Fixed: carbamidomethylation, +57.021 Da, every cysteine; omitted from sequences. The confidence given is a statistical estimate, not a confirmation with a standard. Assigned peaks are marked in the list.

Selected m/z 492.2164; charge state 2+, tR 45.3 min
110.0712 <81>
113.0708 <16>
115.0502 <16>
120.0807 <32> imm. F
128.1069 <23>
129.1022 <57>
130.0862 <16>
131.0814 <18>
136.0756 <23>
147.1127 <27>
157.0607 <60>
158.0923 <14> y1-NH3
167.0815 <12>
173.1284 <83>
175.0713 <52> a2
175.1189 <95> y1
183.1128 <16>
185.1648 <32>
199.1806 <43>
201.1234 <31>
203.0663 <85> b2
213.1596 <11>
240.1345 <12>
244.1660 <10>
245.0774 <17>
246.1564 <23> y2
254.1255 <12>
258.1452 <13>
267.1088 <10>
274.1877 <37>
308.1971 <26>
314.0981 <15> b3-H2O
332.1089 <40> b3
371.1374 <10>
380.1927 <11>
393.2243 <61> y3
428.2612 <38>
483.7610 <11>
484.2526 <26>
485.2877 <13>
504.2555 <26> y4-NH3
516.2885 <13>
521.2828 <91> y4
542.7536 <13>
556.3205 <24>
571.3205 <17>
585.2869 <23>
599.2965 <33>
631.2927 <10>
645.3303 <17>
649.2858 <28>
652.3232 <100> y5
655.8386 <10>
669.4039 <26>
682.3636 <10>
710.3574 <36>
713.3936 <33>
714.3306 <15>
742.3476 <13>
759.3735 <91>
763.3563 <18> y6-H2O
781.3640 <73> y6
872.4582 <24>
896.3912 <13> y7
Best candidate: SDEMQFAR
Match confidence: firm, 99%
Formula: C40H62N12O15S
Calculated mass: 982.4178 Da
Mass error: +0.4 ppm
Intensity explained: 37%
Cleavages seen: 7 of 7
Protein match: Cell division protein FtsZ (ftsZ, A0A857DJR7)
Position in protein: 6-13
Organism: Dehalobacter restrictus
Residues whose order the peaks leave open: none

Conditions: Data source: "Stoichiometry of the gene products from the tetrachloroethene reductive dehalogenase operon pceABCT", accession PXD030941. The sample was taken from Dehalobacter restrictus. Proteins were cut into peptides with trypsin. Acquired on Orbitrap Exploris 480 with HCD.